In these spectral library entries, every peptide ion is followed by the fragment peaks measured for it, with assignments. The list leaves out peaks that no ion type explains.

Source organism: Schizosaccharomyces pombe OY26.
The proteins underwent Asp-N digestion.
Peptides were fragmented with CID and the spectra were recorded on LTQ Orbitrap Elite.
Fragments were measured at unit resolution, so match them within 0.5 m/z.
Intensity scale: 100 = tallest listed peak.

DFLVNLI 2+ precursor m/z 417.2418
132.03 14 y1
235.10 27 a2
245.18 15 y2
263.10 28 b2
342.23 11 y3-17
358.21 5 b3-18
359.26 25 y3
376.23 29 b3
377.08 3 b3 iso1
440.31 11 y4-18
457.31 4 b4-18
458.38 16 y4
475.27 40 b4
553.43 13 y5-18
571.41 30 y5
589.31 26 b5
684.41 4 b6-18
685.45 11 b6-17
702.40 100 b6
703.43 4 b6 iso1
Conf.: 0.99

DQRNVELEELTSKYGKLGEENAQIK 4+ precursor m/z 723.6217
675.45 36 y12^2+
742.42 21 b6
783.21 17 y14^2+
833.67 60 y15^2+
855.52 15 b7
888.35 100 y8
984.38 18 b8
1113.50 20 b9
Conf.: 0.99